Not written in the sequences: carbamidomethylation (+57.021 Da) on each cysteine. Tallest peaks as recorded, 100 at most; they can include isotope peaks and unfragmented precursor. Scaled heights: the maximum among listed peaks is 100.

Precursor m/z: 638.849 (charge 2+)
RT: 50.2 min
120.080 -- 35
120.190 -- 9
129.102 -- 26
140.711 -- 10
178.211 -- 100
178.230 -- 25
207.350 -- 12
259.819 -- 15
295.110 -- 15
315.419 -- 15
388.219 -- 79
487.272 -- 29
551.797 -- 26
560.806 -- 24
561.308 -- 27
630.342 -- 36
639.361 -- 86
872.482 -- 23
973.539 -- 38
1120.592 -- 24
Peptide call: GVFTK(gg)ELPSGK
Assignment confidence: 0.99
Mods: a diglycine remnant of ubiquitin on K5 | Chemical formula: C57H93N15O18 | Theoretical neutral mass: 1275.6823 Da | Intensity explained: 56% | Bond coverage: 5 of 10 | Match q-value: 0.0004 | Species: Homo sapiens | Residues the ladder does not order: G1-V2, E6-L7, P8-K11
Peak identities: y4 388.219 | y6 630.342 | y7 872.482 | y8 973.539 | y8^2 487.272 | y9 1120.592 | y9^2 560.806 | y9-H2O^2 551.797 | a2 129.102 | F immonium 120.080 | y9^2 M+1 561.308

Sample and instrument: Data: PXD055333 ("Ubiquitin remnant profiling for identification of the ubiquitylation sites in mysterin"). Taxonomy: Homo sapiens. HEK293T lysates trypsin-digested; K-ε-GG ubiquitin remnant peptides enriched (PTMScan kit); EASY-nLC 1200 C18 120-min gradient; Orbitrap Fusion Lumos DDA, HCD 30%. Digest: trypsin. Fragmentation: HCD; instrument: Orbitrap Fusion Lumos.